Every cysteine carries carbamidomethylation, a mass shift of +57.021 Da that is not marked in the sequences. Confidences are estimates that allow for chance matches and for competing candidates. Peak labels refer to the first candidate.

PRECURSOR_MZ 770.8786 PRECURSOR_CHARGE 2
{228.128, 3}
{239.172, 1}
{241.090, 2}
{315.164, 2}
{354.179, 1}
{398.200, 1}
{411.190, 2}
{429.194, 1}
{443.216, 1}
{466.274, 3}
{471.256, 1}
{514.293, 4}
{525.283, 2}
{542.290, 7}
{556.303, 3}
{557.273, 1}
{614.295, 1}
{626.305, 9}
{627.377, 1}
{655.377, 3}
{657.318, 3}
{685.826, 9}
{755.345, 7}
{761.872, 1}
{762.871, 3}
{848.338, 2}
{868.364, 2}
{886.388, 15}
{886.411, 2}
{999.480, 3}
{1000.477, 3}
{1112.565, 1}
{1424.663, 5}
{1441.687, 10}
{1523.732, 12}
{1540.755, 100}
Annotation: y(3)+ at 466.274, y(4)+ at 626.305, y(5)+ at 755.345, y(6)+ at 886.388, y(7)+ at 999.480, y(8)+ at 1112.565, y(10)++ at 657.318, y(11)++ at 685.826, y(12)+ at 1441.687, b(4)+ at 315.164, b(6)+ at 542.290, b(7)+ at 655.377, y(12)-NH3+ at 1424.663, a(6)+ at 514.293, a(7)+ at 627.377, prec-H2O++ at 761.872, prec+ at 1540.755, y(7)+ isotope at 1000.477
Possible sequences:
- VAGSNLLMECYKR, confident
PTMs: only the fixed ones
Chemical formula: C65H109N19O20S2
Theoretical neutral mass: 1539.7538 Da
Precursor error: -7.2 ppm
Share of listed intensity explained: 82%
Neutral mass: 1539.743 Da
Residues the ladder does not order: Y11-R13

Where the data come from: Enzyme used for proteolysis: trypsin.